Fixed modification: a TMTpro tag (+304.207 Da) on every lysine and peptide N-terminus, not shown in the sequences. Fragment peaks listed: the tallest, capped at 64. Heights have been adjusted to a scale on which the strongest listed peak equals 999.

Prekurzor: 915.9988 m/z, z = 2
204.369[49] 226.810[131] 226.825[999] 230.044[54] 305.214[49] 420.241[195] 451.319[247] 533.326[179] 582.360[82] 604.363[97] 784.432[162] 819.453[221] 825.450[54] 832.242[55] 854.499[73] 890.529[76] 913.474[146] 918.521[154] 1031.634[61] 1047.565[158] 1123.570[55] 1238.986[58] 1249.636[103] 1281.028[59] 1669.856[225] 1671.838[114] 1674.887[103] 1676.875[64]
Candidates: {"DIATNVEWM(ox)K": "55%", "DIATNVEW(ox)MK": "45%"}
Same sequence; the site is what is uncertain.
From protein: Peptidoglycan-associated lipoprotein (pal, Q6MQ51)
Organism: Bdellovibrio bacteriovorus
Precursor neutral mass: 1829.983 Da
Marked peaks for the first candidate:
204.369[49][none] 226.810[131][none] 226.825[999][none] 230.044[54][none] 305.214[49][tag ion] 420.241[195][b1] 451.319[247][y1] 533.326[179][b2] 582.360[82][none] 604.363[97][b3] 784.432[162][y3] 819.453[221][b5] 825.450[54][none] 832.242[55][none] 854.499[73][none] 890.529[76][a6] 913.474[146][y4] 918.521[154][b6] 1031.634[61][none] 1047.565[158][b7] 1123.570[55][none] 1238.986[58][none] 1249.636[103][none] 1281.028[59][none] 1669.856[225][none] 1671.838[114][none] 1674.887[103][none] 1676.875[64][none]

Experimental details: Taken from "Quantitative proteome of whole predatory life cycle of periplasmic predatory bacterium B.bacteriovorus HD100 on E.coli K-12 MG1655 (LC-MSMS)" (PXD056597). In terms of species, the sample is from Bdellovibrio bacteriovorus HD100. Sample details: strain: HD100 and K-12 MG1655; material: cell pellet; genotype: wild type; medium: Ca/HEPES buffer. The peptides come from proteins digested with trypsin. The experiment used Orbitrap Fusion Lumos as its mass spectrometer.